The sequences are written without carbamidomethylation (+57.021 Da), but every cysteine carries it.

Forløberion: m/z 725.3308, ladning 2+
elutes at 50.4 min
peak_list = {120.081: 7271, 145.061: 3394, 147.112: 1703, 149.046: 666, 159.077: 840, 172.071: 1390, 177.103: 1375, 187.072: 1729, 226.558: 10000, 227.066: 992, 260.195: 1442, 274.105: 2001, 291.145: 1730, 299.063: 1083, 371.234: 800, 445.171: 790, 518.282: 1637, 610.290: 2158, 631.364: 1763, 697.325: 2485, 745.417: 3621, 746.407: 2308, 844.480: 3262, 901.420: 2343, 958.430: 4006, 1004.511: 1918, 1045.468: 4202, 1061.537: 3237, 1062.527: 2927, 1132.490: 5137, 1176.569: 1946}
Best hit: SGEDGCVNLEELK
Confidence: 0.99
Matched intensity: 33%
Bond coverage: 10 of 12
Taxon: Fervidobacterium gondwanense
Observed mass: 1448.647 Da
Order taken from the database: S1-G2
Ions assigned: 147.11 [y1 +K] | 260.20 [y2 +L] | 518.28 [y4 +EE] | 631.36 [y5 +L] | 745.42 [y6 +N] | 844.48 [y7 +V] | 1004.51 [y8 +C] | 1061.54 [y9 +G] | 1176.57 [y10 +D] | 145.06 [b2 +SG] | 274.11 [b3 +E] | 371.23 [y3-H2O]

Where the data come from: Sample source (organism): Fervidobacterium gondwanense DSM 13020. The sample: strain: DSM 13020; genome: CP126501. The digestion used trypsin. Instrument used: Orbitrap Exploris 480.